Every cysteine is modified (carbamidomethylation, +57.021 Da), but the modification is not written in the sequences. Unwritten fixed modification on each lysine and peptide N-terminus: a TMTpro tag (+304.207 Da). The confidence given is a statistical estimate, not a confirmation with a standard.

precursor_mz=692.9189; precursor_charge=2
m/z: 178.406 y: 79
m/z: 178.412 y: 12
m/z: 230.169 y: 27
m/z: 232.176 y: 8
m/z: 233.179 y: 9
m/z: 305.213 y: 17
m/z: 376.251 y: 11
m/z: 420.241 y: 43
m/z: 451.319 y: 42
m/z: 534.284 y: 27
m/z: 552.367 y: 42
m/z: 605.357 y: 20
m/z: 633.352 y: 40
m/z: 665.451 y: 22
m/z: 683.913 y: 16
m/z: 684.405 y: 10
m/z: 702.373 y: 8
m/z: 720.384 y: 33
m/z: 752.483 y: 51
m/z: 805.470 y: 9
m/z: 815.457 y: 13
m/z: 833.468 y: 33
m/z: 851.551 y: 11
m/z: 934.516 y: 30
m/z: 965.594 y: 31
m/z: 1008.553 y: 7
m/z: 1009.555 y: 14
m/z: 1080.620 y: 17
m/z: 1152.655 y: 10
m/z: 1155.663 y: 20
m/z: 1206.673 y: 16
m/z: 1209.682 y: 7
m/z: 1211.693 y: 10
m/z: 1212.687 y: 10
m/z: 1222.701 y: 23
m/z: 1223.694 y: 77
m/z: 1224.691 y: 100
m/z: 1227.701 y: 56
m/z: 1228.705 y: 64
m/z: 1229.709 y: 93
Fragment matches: 451.319 y1+; 552.367 y2+; 665.451 y3+; 752.483 y4+; 851.551 y5+; 965.594 y6+; 420.241 b1+; 534.284 b2+; 633.352 b3+; 720.384 b4+; 833.468 b5+; 934.516 b6+; 702.373 b4-H2O+; 815.457 b5-H2O+; 605.357 a3+; 805.470 a5+; 683.913 parent-H2O++; 684.405 parent-NH3++; 305.213 cleaved tag
Call: DNVSLTK (0.80); DNVSITK (0.20)
Leucine and isoleucine cannot be told apart here.
Neutral mass: 1383.823 Da

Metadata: The biological source of the sample is Homo sapiens. Protease used: trypsin. The fragmentation method was HCD, and the measurements were made on Orbitrap Fusion Lumos.